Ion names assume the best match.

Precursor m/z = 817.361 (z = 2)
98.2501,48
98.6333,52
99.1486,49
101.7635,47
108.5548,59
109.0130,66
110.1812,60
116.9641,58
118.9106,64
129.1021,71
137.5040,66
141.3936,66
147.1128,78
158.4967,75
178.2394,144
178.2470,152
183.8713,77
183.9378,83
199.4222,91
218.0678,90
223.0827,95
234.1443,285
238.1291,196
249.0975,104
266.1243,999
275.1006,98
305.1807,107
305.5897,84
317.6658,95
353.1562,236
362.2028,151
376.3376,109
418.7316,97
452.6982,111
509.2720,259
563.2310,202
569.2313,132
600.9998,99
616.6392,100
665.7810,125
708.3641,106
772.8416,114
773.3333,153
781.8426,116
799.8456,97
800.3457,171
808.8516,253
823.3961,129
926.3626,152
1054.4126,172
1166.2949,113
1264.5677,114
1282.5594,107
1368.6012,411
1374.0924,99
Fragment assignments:
- 147.1128: y1
- 234.1443: y2
- 305.1807: y3
- 362.2028: y4
- 509.2720: y5
- 708.3641: y7
- 823.3961: y8
- 1368.6012: y13
- 781.8426: y14(2+)
- 266.1243: b2
- 353.1562: b3
- 569.2313: b5
- 926.3626: b8
- 1054.4126: b9
- 563.2310: b10(2+)
- 129.1021: y1-18
- 772.8416: y14-18(2+)
- 773.3333: y14-17(2+)
- 238.1291: a2
- 808.8516: p-17(2+)
Top hit: AH(+57.02)STDNQDQAFGASK, 75%

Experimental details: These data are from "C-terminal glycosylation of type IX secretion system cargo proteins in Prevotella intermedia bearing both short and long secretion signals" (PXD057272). Material from Prevotella intermedia ATCC 25611 = DSM 20706 was analysed. Sample details: strain: ATCC 25611; medium: brain-heart infusion and tryptic soy broth with hemin, vitamin K and cysteine; time: 24 h growth. The proteins were cleaved with trypsin. Instrument and fragmentation method: Orbitrap Fusion Lumos, HCD.